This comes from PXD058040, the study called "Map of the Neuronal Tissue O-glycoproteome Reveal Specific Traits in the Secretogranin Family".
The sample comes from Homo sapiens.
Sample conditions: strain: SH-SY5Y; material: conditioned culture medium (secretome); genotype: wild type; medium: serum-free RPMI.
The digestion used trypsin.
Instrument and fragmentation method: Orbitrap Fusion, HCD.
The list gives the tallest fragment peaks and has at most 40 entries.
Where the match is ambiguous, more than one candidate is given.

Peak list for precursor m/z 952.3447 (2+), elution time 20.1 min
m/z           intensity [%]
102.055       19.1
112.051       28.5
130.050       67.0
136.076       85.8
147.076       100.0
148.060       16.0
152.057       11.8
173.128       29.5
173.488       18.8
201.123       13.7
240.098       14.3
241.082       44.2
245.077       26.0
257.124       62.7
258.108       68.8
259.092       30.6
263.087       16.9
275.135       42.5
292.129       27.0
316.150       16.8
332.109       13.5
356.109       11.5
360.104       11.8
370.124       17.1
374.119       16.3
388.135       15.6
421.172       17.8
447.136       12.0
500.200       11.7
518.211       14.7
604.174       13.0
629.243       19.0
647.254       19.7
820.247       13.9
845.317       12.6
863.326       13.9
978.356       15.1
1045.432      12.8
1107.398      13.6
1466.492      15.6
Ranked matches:
1. SLDSDESEDEEDDYQQ | 99%
Molecular formula: C74H106N18O41 | Precursor error: -0.8 ppm | Organism: Homo sapiens | Precursor neutral mass: 1902.675 Da | Peptide ends: one end was not made by the enzyme | Order not shown by the fragments: S1-L2, S4-D5, S7-E8, E11-D13
Peak labels: 102.055 imm. E | 130.050 y1-NH3 | 136.076 imm. Y | 147.076 y1 | 173.128 a2 | 201.123 b2 | 241.082 internal-EE-H2O | 245.077 internal-DE | 257.124 y2-H2O | 258.108 y2-NH3 | 259.092 internal-EE | 275.135 y2 | 292.129 internal-YQ | 316.150 b3 | 332.109 internal-SDE | 356.109 internal-EDE-H2O | 360.104 internal-EDD | 374.119 internal-EDE | 421.172 y3-NH3 | 447.136 internal-DSDE | 500.200 b5-H2O | 518.211 b5 | 629.243 b6-H2O | 647.254 b6 | 845.317 b8-H2O | 863.326 b8 | 978.356 b9 | 1107.398 b10 | 1466.492 b13